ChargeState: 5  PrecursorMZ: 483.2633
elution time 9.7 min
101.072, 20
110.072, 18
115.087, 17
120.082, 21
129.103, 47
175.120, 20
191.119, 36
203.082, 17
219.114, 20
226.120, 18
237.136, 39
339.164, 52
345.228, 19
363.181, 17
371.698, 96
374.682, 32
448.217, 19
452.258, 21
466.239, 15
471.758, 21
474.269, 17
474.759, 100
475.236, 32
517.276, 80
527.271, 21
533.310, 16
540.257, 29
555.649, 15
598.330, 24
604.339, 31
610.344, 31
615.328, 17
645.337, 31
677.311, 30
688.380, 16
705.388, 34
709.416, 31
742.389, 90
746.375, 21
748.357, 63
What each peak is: 101.072 (Imm-Q), 110.072 (Imm-H), 175.120 (y1), 237.136 (b2), 471.758 (y8^2), 527.271 (y9-NH3^2), 598.330 (y15^3), 615.328 (b11^2)
Candidate: VHPGTQEVRPQIQAEKDQPVR, probability 90%
Mods: none | Elemental formula: C103H170N34O33 | Calculated mass: 2411.2670 Da | Share of listed intensity explained: 14% | Cleavages seen: 5 of 20 | Source protein: FtsK gamma domain protein (DEACI_2087, A0A8S0X574) | Residues: 287-307 | Species: Acididesulfobacillus acetoxydans | Measured neutral mass: 2411.280 Da | Order not shown by the fragments: V1-H2, P3-Q6, E7-Q11, I12-Q13, A14-V20
Another precursor seems to contribute: KYLQATPQGDVAR [z=3] - 345.228 (y3), 517.276 (y5), 533.310 (b4), 645.337 (y6), 742.389 (y7)

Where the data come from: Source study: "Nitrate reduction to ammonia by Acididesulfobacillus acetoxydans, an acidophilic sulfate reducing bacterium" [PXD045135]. Taxon: Acididesulfobacillus acetoxydans. Experimental condition: strain: DSM 29876; material: cells; medium: anoxic basal medium with glycerol and yeast extract; time: mid-exponential phase; treatment: nitrate as electron acceptor (20 mM nitrate). Digestion protease: trypsin. Instrument used: Orbitrap Exploris 480. Fragmentation used: HCD.